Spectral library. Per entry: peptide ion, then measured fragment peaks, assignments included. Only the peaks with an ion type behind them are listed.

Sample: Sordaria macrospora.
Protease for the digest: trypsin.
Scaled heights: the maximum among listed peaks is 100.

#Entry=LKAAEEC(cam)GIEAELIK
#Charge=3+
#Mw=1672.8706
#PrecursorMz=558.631
| ProductMz | Height % | annotation |
| ----- | ----- | ----- |
| 129.102 | 54 | y1-H2O |
| 130.086 | 12 | y1-NH3 |
| 133.043 | 15 | immonium C(cam) |
| 147.112 | 24 | y1 |
| 201.087 | 10 | internal AE |
| 215.139 | 4 | internal IE-CO |
| 242.186 | 8 | b2 |
| 243.134 | 10 | internal IE |
| 260.197 | 21 | y2 |
| 272.123 | 4 | internal AAE |
| 312.120 | 6 | internal AEE-H2O |
| 314.170 | 13 | internal IEA |
| 330.129 | 18 | internal AEE |
| 373.280 | 14 | y3 |
| 401.166 | 6 | internal AAEE |
| 443.213 | 15 | internal IEAE |
| 502.322 | 11 | y4 |
| 513.309 | 8 | b5 |
| 573.360 | 32 | y5 |
| 642.350 | 9 | b6 |
| 684.393 | 20 | y6-H2O |
| 702.403 | 100 | y6 |
| 802.374 | 5 | b7 |
| 815.486 | 15 | y7 |
| 831.397 | 5 | a8 |
| 841.390 | 7 | b8-H2O |
| 859.401 | 45 | b8 |
| 872.509 | 30 | y8 |
| 972.483 | 8 | b9 |
| 1032.526 | 5 | y9 |
END
Match confidence: confident, 99%